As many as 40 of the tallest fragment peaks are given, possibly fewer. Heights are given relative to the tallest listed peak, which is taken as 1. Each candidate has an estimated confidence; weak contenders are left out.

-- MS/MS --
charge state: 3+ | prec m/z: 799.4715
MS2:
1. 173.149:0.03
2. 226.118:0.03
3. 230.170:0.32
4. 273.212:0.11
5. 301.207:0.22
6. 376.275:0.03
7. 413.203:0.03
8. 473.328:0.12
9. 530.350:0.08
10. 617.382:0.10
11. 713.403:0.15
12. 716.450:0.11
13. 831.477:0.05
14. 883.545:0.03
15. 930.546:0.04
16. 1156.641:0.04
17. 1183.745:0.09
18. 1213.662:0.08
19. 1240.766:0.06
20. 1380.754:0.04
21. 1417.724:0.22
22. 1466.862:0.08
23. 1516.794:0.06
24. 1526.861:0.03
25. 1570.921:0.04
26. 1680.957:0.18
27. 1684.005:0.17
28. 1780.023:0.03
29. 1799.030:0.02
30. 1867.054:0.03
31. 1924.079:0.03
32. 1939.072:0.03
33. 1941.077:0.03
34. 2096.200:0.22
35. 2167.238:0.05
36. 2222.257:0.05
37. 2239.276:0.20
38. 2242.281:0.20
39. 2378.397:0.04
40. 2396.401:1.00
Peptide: [+229.1629]-APSLDIK[+229.1629]GPEVDVSGPK[+229.1629]
Probability: 0.99
Next best: none
PTMs: a TMT 6/10/11-plex tag on the N-terminus, a TMT 6/10/11-plex tag on K7 and a TMT 6/10/11-plex tag on K17 | Chemical formula: C99[13C]12H185N22[15N]3O32 | Mass error: -0.2 ppm | Intensity explained: 78% | Backbone bonds with an ion: 13 of 16 | From protein: Neuroblast differentiation-associated protein AHNAK (AHNAK, Q09666) | Residues: 3324-3340 | Neutral mass: 2395.393 Da
Explained peaks: 376.28 -> y1 +K[+229.1629]; 473.33 -> y2 +P; 530.35 -> y3 +G; 617.38 -> y4 +S; 716.45 -> y5 +V; 831.48 -> y6 +D; 930.55 -> y7 +V; 1156.64 -> y9 +PE; 1213.66 -> y10 +G; 1570.92 -> y11 +K[+229.1629]; 1684.01 -> y12 +I; 1799.03 -> y13 +D; 2096.20 -> y16 +PSL; 301.21 -> b1 +[+229.1629]-A; 713.40 -> b5; 1183.75 -> b7 +IK[+229.1629]; 1240.77 -> b8 +G; 1466.86 -> b10 +PE; 1680.96 -> b12 +VD; 1780.02 -> b13 +V; 1867.05 -> b14 +S; 1924.08 -> b15 +G; 273.21 -> a1; 2396.40 -> precursor; 413.20 -> PSLD internal; 883.55 -> PSLDIK[+229.1629] internal; 230.17 -> tag ion

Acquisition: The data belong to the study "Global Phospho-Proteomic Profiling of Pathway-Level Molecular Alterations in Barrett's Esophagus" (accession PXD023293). Material from Homo sapiens was analysed. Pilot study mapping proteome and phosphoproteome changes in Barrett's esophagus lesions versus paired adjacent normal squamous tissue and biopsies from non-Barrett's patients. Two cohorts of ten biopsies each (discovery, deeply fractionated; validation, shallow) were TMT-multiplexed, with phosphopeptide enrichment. Recorded for this sample: material: esophageal biopsy; multiplexed: Barrett's esophagus, paired adjacent normal and non-Barrett's control biopsies. Digested with trypsin. Instrument: Q Exactive HF-X. Processing: isotope clusters collapsed and converted to charge 1; other peaks left as measured.